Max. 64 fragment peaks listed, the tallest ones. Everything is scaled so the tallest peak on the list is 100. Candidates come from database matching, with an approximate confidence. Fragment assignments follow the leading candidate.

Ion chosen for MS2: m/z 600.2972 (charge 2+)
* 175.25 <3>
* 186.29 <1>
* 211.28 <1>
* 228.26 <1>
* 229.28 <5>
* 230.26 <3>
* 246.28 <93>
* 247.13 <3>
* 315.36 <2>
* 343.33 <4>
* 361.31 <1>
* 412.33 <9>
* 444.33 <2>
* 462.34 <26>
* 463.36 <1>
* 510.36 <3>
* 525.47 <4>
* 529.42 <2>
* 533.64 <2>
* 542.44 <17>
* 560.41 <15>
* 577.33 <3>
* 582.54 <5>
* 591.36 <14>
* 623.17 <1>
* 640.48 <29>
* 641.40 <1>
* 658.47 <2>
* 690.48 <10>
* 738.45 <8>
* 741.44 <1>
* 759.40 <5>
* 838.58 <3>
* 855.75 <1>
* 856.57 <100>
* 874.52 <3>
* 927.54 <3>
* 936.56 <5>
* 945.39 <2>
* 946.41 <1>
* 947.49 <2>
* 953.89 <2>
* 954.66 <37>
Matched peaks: [(856.57, "b6-H3PO4"), (246.28, "y2"), (954.66, "b6"), (640.48, "b4-H3PO4"), (462.34, "y4"), (560.41, "y5-NH3"), (591.36, "precursor-H2O²⁺"), (690.48, "y6"), (412.33, "b2-H3PO4"), (738.45, "b4"), (936.56, "b6-H2O"), (759.40, "y7-H3PO4"), (229.28, "y2-NH3"), (343.33, "b1"), (525.47, "b3-H3PO4"), (577.33, "y5"), (510.36, "b2"), (927.54, "b7-H3PO4"), (175.25, "y1"), (444.33, "y4-H2O"), (641.40, "b4-H3PO4 isotope"), (463.36, "y4 isotope"), (741.44, "b5-H3PO4"), (361.31, "y3")]
Sequence: [+229.1629]-LS[+79.9663]LDTDAR
How sure: firm, 99%
Theoretical neutral mass: 1198.5798 Da; Mass error: +0.1 ppm; Bonds covered: 7 of 7; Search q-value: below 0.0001; From protein: SAFB-like transcription modulator (SLTM, Q9NWH9); Position in protein: 747-754; Neutral mass: 1198.580 Da; Stretches of unproven order: none

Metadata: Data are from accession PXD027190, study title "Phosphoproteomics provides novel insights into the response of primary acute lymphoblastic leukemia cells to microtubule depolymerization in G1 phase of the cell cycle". The sample derives from Homo sapiens. The peptides result from digestion with trypsin. The measurements were made on Orbitrap Fusion Lumos. Low-resolution MS/MS; allow 0.5 m/z on fragment masses.